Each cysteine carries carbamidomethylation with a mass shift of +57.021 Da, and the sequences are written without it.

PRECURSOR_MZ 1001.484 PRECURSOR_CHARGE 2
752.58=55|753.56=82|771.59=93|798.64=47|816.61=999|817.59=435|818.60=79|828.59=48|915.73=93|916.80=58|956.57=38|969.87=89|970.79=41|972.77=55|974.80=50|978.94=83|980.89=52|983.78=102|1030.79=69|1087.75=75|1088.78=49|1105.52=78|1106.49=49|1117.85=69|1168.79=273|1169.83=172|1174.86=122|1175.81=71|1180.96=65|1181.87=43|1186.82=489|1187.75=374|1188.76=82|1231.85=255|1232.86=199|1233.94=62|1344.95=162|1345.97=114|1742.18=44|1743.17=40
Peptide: GWDEGILGGSDVPPM(+15.99)LTGGK - 90%
Chemical formula: C87H136N22O30S; Theoretical neutral mass: 2000.9513 Da; Backbone bonds with an ion: 7 of 19; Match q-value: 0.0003; Order not fixed by the main ion series: G1-I6, P13-K20
Explained peaks: y8 at 816.61 | y9 at 915.73 | y10 at 1030.79 | y11 at 1117.85 | y12 at 1174.86 | y13 at 1231.85 | y14 at 1344.95 | b7 at 771.59 | b8 at 828.59 | b10 at 972.77 | b11 at 1087.75 | b12 at 1186.82 | y8-H2O at 798.64 | b7-H2O at 753.56 | b12-H2O at 1168.79 | y8 M+1 at 817.59 | y9 M+1 at 916.80 | b11 M+1 at 1088.78 | b12-H2O M+1 at 1169.83 | y12 M+1 at 1175.81 | b12 M+1 at 1187.75 | y13 M+1 at 1232.86 | y14 M+1 at 1345.97

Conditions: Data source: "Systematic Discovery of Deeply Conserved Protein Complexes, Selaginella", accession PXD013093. The sample analysed here came from Selaginella moellendorffii. Sample details: run type: fraction series; material: green tissue; extract: native protein extract, size exclusion chromatography; fraction: SEC fraction 30. The digesting enzyme was trypsin. The measurements were made on Orbitrap Fusion Lumos. The fragment scans are low resolution (about ±0.5 m/z).